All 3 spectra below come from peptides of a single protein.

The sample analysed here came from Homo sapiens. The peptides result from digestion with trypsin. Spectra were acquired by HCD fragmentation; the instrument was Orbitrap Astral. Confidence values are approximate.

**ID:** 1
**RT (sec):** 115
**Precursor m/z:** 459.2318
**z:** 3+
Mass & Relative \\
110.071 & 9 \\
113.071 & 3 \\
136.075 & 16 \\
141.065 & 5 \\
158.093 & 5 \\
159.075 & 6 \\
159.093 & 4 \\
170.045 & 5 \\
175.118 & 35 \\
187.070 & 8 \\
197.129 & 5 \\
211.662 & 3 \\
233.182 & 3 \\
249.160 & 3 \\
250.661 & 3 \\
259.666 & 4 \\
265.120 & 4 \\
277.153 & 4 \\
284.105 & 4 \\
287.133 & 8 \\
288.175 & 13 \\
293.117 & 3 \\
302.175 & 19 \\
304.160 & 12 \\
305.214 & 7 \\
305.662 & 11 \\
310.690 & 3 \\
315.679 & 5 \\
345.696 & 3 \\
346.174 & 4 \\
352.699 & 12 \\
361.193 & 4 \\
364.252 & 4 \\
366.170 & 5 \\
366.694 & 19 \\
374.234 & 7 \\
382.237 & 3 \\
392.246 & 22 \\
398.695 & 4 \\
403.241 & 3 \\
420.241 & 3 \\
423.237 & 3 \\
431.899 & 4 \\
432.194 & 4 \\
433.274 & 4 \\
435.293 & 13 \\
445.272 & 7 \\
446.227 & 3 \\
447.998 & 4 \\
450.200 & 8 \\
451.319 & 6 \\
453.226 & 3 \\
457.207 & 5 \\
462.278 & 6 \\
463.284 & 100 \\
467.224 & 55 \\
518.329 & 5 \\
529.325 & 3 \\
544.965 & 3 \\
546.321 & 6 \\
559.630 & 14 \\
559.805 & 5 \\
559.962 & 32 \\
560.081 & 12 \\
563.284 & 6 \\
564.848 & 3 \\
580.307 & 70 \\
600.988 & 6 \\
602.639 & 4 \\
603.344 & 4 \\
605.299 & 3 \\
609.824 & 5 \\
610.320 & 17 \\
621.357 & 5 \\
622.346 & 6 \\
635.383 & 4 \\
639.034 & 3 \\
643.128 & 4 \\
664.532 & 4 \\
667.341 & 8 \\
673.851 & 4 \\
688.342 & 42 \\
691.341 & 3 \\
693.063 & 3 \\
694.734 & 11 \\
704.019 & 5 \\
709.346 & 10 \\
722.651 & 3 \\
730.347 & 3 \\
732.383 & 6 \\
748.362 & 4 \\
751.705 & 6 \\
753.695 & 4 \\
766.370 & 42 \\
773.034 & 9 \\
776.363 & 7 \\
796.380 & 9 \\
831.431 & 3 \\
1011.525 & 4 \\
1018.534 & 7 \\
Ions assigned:
175.118,y1
304.160,y2
467.224,y3
580.307,y4
709.346,y5
766.370,y6
457.207,y7++
392.246,b1
463.284,b2
610.320,b3
667.341,b4
796.380,b5
158.093,y1-NH3
287.133,y2-NH3
450.200,y3-NH3
563.284,y4-NH3
691.341,y5-H2O
346.174,y5-H2O++
748.362,y6-H2O
445.272,b2-H2O
546.321,b3-CH4SO
603.344,b4-CH4SO
732.383,b5-CH4SO
364.252,a1
435.293,a2
453.226,precursor-H2O+++
688.342,precursor++
159.075,internal GE-CO
187.070,internal GE
249.160,internal LY-CO
277.153,internal LY
136.075,Y immonium
305.214,cleaved tag
Peptide candidates: {"(tmtpro)-SAM(ox)GELYER": "99%"}

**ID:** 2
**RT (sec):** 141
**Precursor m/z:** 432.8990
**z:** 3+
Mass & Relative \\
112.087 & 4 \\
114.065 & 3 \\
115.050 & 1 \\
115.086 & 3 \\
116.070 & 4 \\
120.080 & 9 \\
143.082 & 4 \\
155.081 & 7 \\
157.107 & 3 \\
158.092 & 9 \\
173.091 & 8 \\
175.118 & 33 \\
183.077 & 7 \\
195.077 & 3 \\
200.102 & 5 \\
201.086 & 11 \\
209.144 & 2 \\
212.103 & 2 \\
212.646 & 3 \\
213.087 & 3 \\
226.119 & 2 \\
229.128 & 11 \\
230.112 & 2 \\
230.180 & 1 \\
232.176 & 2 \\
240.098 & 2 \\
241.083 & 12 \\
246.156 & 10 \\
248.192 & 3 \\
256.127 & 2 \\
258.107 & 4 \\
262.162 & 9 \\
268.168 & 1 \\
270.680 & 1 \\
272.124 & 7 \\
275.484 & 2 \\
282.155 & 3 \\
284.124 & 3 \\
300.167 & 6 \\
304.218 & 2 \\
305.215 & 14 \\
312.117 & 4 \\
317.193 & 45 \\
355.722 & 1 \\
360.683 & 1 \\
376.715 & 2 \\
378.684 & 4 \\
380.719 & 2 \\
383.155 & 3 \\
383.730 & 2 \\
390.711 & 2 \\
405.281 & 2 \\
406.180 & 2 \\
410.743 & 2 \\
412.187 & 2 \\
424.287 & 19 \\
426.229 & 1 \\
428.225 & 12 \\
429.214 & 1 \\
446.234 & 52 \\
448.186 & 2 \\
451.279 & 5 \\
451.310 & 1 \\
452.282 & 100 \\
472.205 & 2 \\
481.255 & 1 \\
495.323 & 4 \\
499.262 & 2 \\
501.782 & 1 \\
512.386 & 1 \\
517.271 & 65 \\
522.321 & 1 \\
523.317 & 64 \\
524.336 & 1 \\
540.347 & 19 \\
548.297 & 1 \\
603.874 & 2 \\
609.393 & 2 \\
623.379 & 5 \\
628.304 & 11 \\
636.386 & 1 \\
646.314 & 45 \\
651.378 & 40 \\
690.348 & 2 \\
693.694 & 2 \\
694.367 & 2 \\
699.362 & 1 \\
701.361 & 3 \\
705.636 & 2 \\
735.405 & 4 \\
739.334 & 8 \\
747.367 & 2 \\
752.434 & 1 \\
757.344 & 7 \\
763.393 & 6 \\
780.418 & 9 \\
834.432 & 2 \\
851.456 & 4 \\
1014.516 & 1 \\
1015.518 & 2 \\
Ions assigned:
175.118,y1
246.156,y2
317.193,y3
446.234,y4
517.271,y5
646.314,y6
452.282,b1
523.317,b2
651.378,b3
780.418,b4
851.456,b5
157.107,y1-H2O
158.092,y1-NH3
229.128,y2-NH3
300.167,y3-NH3
428.225,y4-H2O
499.262,y5-H2O
628.304,y6-H2O
757.344,y7-NH3
378.684,y7-H2O++
763.393,b4-NH3
834.432,b5-NH3
424.287,a1
495.323,a2
623.379,a3
115.086,internal AA-CO
143.082,internal AA
173.091,internal EA-CO
183.077,internal EA-H2O
200.102,internal AQ
201.086,internal EA
230.112,internal QE-CO
240.098,internal QE-H2O
258.107,internal QE
272.124,internal AEA
112.087,R-NH3 immonium
120.080,F immonium
305.215,cleaved tag
Peptide candidates: {"(tmtpro)-FAQEAEAAR": "99%"}

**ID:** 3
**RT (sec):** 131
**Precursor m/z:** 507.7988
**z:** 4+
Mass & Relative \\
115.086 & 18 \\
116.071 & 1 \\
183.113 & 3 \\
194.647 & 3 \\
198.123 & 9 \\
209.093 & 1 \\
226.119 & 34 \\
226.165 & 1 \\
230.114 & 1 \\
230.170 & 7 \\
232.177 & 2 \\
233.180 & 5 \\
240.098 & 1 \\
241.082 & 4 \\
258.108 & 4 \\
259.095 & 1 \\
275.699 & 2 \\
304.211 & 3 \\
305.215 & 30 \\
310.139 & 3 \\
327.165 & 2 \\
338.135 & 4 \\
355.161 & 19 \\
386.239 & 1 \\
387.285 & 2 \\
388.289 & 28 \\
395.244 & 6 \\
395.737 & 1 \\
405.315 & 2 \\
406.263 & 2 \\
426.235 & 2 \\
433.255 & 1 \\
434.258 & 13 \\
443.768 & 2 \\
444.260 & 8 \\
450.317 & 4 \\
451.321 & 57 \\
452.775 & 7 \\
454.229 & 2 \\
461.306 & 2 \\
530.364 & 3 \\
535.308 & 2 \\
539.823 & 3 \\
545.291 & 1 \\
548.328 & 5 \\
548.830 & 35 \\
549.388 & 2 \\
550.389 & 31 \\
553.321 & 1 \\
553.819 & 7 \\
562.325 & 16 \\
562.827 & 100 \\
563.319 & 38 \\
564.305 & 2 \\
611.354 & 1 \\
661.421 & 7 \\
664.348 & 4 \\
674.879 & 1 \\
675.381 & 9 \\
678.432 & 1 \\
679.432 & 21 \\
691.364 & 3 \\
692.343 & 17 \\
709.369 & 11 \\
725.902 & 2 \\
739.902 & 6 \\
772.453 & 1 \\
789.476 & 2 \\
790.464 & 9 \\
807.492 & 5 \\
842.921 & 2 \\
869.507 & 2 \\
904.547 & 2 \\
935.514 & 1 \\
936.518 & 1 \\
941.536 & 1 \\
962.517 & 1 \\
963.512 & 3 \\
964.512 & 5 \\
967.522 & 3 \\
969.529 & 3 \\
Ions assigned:
451.321,y1
226.165,y1++
550.389,y2
275.699,y2++
679.432,y3
807.492,y4
904.547,y5
452.775,y5++
434.258,b1
692.343,b3
562.827,b4++
611.354,b5++
675.381,b6++
739.902,b7++
661.421,y3-H2O
789.476,y4-H2O
790.464,y4-NH3
395.244,y4-H2O++
395.737,y4-NH3++
443.768,y5-H2O++
444.260,y5-NH3++
545.291,b2-H2O
553.819,b4-H2O++
406.263,a1
535.308,a2
664.348,a3
198.123,internal PQ-CO
226.119,internal PQ
230.114,internal QE-CO
240.098,internal QE-H2O
241.082,internal EE-H2O
258.108,internal QE
259.095,internal EE
355.161,internal PQE
454.229,internal PQEV
530.364,internal K(tmtpro)P
305.215,cleaved tag
Peptide candidates: {"(tmtpro)-EEEK(tmtpro)PQEVK(tmtpro)": "99%"}

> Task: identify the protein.
Neurofilament heavy polypeptide (NEFH, P12036).

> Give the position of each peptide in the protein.
SAMGELYER (140-148), FAQEAEAAR (205-213), EEEKPQEVK (826-834).

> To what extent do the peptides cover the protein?
27 of 1020 residues, which is 3%.